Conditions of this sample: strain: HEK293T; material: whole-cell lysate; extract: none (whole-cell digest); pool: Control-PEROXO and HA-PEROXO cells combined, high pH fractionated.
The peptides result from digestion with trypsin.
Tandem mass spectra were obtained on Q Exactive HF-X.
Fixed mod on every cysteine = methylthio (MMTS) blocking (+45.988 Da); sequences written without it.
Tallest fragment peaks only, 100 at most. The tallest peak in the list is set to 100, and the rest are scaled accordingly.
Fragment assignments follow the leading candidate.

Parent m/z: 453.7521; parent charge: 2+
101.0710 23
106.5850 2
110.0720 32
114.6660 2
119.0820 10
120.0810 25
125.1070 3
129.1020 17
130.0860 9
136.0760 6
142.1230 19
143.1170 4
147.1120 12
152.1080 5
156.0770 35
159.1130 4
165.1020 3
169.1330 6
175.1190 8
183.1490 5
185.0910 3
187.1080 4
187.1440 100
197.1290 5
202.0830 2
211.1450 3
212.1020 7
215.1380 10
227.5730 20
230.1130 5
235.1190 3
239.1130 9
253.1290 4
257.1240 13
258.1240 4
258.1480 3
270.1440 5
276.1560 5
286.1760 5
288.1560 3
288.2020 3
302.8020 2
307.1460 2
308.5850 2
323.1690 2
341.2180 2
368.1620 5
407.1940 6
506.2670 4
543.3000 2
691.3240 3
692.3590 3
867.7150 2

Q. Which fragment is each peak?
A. y1 (147.1120), y2 (276.1560), y3 (407.1940), y4 (506.2670), y6 (692.3590), b2 (215.1380), y1-H2O (129.1020), y1-NH3 (130.0860), y2-H2O (258.1480), b2-H2O (197.1290), a2 (187.1440), internal TSV-H2O (270.1440), internal SVV (286.1760), internal TSV (288.1560)

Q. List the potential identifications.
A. LTSVVMEK
Estimated probability: 0.99
Not ruled out: none

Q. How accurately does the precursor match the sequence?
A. The calculated value is m/z 453.7519, and the resulting error is +0.5 ppm.